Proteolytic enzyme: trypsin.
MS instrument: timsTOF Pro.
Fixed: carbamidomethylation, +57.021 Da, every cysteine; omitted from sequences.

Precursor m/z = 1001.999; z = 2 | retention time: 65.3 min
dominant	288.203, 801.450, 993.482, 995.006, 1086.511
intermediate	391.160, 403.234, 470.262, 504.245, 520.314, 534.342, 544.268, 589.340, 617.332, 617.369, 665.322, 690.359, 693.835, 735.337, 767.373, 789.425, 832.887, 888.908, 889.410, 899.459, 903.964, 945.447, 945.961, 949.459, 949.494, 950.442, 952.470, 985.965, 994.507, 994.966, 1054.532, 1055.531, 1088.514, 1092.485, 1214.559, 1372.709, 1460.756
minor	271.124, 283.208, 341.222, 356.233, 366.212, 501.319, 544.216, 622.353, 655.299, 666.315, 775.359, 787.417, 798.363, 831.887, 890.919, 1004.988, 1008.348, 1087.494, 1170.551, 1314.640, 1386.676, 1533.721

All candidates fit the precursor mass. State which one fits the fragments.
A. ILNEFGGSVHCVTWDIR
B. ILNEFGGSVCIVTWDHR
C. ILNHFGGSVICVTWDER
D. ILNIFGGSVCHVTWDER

A

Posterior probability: 99%
What each peak is: 288.20 is y2, 993.48 is precursor-NH3 2+, 1086.51 is y8, 949.46 is y7, 690.36 is y5, 889.41 is y15 2+ M+1, 888.91 is y15 2+, 767.37 is y13 2+, 693.84 is y12 2+, 789.43 is y6, 617.33 is b5, 1214.56 is b11, 391.16 is internal-NEF, 403.23 is y3, 470.26 is b4, 1054.53 is b10, 899.46 is b9-H2O, 504.25 is internal-LNEF, 665.32 is y11 2+, 945.45 is y16 2+, 1386.68 is y12, 1533.72 is y13, 831.89 is y14 2+, 341.22 is b3